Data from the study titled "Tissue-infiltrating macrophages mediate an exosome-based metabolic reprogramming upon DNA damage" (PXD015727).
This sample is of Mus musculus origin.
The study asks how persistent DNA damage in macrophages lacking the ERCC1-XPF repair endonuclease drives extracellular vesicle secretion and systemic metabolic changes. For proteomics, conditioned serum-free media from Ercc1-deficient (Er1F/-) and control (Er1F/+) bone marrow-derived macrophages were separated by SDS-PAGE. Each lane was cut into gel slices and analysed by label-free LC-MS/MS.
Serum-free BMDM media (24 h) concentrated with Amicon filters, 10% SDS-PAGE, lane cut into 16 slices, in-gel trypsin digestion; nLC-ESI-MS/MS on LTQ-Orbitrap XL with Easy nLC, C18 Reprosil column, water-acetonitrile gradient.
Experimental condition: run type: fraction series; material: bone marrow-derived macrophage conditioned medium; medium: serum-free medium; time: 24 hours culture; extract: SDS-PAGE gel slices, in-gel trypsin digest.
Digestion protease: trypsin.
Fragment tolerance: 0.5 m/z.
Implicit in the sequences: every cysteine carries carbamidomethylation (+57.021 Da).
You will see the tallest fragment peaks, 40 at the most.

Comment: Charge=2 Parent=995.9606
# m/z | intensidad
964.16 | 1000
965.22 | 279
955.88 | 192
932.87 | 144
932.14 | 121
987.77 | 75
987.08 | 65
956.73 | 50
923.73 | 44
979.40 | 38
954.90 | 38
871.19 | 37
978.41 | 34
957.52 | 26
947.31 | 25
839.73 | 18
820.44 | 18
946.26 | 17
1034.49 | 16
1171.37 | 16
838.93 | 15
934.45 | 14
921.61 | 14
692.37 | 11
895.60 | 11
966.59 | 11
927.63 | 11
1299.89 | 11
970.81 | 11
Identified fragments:
m/z 692.37: y6
m/z 820.44: y7 +Q
m/z 871.19: y15(2+)
m/z 1034.49: b9
m/z 987.08: parent-18(2+)
Ranked matches:
#1 HLNSHM[+15.9949]NALHQGM[+15.9949]QANR 90%
Mods: oxidation on M6 and oxidation on M13
Error: +2.8 ppm
Intensity explained: 6%
Bonds covered: 4 of 16
Species: Mus musculus
Order not shown by the fragments: H1-L2, N3-L9, G12-R17